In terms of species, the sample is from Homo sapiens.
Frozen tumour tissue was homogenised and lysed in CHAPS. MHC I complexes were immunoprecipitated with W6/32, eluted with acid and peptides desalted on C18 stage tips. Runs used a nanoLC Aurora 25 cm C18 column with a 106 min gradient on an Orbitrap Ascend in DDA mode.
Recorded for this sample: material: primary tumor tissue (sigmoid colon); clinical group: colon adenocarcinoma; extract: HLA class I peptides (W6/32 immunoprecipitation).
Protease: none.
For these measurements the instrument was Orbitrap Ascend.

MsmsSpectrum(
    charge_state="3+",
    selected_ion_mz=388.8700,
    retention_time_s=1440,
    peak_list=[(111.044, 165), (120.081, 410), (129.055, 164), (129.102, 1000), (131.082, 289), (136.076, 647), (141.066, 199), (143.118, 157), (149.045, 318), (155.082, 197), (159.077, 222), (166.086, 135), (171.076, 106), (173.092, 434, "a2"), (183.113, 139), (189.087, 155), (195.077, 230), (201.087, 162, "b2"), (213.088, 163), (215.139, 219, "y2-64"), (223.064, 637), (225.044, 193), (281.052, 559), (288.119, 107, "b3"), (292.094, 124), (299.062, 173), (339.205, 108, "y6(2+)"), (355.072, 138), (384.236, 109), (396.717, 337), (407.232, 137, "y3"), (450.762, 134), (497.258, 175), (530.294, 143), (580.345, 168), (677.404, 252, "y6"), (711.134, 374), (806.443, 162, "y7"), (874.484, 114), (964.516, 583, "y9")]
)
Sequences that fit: {"AESAEAAKKM(ox)L": "secure"}
Elemental formula: C48H85N13O18S
Error: +2.2 ppm
Matched intensity: 21%
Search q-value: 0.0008
Protein: Guanylate-binding protein 2 (GBP2, P32456)
Residues the ladder does not order: A1-E2, A6-K8, K9-L11